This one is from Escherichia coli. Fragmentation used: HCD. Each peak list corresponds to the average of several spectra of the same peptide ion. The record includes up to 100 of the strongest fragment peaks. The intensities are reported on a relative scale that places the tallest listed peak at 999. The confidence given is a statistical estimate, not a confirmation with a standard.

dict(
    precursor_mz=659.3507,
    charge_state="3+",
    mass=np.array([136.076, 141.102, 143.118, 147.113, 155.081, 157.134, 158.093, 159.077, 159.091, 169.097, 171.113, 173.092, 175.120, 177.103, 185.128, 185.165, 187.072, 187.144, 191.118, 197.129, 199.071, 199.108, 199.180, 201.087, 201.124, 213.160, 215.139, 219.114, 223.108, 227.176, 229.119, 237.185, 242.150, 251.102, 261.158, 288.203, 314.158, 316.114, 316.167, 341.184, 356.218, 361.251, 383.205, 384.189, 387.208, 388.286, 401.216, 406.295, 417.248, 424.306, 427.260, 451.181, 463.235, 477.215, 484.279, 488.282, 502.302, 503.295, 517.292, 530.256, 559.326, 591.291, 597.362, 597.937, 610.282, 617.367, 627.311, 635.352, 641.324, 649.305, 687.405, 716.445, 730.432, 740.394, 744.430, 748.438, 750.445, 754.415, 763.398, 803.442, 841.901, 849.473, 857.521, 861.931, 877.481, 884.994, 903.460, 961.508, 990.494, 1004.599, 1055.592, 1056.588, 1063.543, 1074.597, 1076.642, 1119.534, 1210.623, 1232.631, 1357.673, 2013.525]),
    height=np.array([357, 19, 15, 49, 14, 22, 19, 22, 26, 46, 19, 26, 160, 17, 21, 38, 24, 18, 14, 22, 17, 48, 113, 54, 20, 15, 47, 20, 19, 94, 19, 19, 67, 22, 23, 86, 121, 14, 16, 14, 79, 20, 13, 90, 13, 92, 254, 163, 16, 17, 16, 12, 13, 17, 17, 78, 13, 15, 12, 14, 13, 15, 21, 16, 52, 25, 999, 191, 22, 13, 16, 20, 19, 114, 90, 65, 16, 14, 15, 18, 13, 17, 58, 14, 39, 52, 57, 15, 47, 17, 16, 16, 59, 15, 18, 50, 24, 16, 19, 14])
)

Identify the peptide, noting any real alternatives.
* ILELAGFLD[Methyl]SYIPEPER | almost certain

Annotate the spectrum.
y1 175.12
y3 401.22
y4 530.26
y5 627.31
y5(2+) 314.16
y6 740.39
y7 903.46
y8 990.49
y9 1119.53
b2 227.18
b3 356.22
b6 597.36
b7 744.43
b8 857.52
y1-NH3 158.09
y3-H2O 383.21
y3-NH3 384.19
y5-NH3 610.28
a2 199.18
a7 716.45
int. LA-CO 157.13
int. LA 185.13
int. SY-CO 223.11
int. LAG 242.15
int. SY 251.10
int. FL 261.16
int. LELA 427.26
imm(Y) 136.08

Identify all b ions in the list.
b2, b3, b6, b7 and b8.

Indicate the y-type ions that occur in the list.
y1, y3, y4, y5, y6, y7, y8 and y9.